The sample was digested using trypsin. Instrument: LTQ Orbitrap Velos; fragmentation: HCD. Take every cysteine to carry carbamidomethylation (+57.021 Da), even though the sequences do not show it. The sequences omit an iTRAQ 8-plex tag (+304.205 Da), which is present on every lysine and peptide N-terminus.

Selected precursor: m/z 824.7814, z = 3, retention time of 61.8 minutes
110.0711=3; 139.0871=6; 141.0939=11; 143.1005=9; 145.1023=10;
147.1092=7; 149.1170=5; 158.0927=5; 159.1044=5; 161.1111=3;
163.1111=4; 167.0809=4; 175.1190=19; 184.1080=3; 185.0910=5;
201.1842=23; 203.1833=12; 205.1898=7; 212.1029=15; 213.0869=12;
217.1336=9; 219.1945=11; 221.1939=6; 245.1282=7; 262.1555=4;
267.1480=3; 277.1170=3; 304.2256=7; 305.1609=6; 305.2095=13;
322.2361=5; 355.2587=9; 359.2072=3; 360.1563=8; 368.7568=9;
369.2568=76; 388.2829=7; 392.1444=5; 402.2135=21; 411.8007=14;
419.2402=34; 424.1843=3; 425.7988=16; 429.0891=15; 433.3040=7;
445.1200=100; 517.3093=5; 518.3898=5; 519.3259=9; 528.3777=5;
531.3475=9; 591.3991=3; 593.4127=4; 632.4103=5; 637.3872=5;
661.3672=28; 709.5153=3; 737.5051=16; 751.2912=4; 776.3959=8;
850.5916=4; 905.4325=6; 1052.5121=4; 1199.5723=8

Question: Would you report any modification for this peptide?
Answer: No, there is none to report.

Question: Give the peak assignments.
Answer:
* 175.1190 = y1
* 419.2402 = y3
* 661.3672 = y5
* 776.3959 = y6
* 905.4325 = y7
* 1052.5121 = y8
* 1199.5723 = y9
* 737.5051 = b1
* 369.2568 = b1(2+)
* 850.5916 = b2
* 425.7988 = b2(2+)
* 531.3475 = b4(2+)
* 637.3872 = b6(2+)
* 158.0927 = y1-NH3
* 305.1609 = y2-NH3
* 402.2135 = y3-NH3
* 709.5153 = a1
* 360.1563 = int PDF
* 392.1444 = int FED
* 424.1843 = int FFE
* 751.2912 = int PDFFED
* 305.2095 = tag ion

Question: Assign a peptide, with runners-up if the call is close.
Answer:
1. KIPNPDFFEDLEPFR (99%)

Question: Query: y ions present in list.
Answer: y1, y3, y5, y6, y7, y8 and y9.

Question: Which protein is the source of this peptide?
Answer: Calnexin (Canx, P35565, Rattus norvegicus), residues 402 to 416.

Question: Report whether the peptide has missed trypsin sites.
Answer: 1 missed: after K1.